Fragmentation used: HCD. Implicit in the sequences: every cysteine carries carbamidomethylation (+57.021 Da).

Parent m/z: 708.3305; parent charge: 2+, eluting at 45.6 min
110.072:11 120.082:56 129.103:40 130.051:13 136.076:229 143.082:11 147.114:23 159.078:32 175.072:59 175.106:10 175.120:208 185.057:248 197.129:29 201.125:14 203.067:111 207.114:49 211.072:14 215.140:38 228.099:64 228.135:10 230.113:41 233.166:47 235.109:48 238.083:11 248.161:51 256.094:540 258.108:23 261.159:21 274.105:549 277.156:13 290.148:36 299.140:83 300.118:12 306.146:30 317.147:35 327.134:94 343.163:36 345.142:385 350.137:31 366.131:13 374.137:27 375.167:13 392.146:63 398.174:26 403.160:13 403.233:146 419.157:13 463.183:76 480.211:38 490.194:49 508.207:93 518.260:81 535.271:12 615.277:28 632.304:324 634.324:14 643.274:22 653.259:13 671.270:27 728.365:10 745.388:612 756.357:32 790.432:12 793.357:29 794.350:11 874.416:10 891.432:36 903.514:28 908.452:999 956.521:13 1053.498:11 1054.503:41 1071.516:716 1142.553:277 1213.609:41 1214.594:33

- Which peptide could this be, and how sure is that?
  DSAAYYLNDLDR
Conf.: 99%

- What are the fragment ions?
  136.076: imm. Y, 143.082: internal AA, 159.078: internal SA, 175.072: a2, 175.120: y1, 185.057: b2-H2O, 203.067: b2, 207.114: internal AY-CO, 228.135: internal LN, 230.113: internal SAA, 235.109: internal AY, 256.094: b3-H2O, 274.105: b3, 277.156: internal YL, 290.148: y2, 306.146: internal AAY, 317.147: a4, 327.134: b4-H2O, 343.163: internal LND, 345.142: b4, 398.174: internal AYY, 403.233: y3, 480.211: a5, 490.194: b5-H2O, 508.207: b5, 518.260: y4, 615.277: y5-NH3, 632.304: y5, 643.274: a6, 653.259: b6-H2O, 671.270: b6, 728.365: y6-NH3, 745.388: y6, 891.432: y7-NH3, 908.452: y7, 1053.498: y8-H2O, 1071.516: y8, 1142.553: y9

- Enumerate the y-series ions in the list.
  y1, y2, y3, y4, y5, y6, y7, y8 and y9.